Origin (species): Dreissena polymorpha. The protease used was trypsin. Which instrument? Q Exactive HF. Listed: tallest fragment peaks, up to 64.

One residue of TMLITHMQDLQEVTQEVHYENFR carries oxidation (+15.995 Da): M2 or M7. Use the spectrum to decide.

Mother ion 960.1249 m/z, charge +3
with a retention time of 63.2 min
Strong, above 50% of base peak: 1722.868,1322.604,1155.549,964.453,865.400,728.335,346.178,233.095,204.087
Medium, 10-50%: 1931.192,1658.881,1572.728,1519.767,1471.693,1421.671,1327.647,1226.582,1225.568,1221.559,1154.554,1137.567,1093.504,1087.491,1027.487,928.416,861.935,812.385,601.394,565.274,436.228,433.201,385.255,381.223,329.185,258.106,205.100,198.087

It sits on M7: TMLITHM[+15.9949]QDLQEVTQEVHYENFR. The assignment to M7 agrees with b(2) at 233.095 and b(3) at 346.178, while the assignment to M2 does not.

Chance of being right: 0.99
Marked peaks: y(3) 436.228, y(4) 565.274, y(5) 728.335, y(6) 865.400, y(6)^2+ 433.201, y(7) 964.453, y(8) 1093.504, y(9) 1221.559, y(10) 1322.604, y(11) 1421.671, b(2) 233.095, b(3) 346.178, b(9) 1087.491, a(2) 205.100, int(QE) 258.106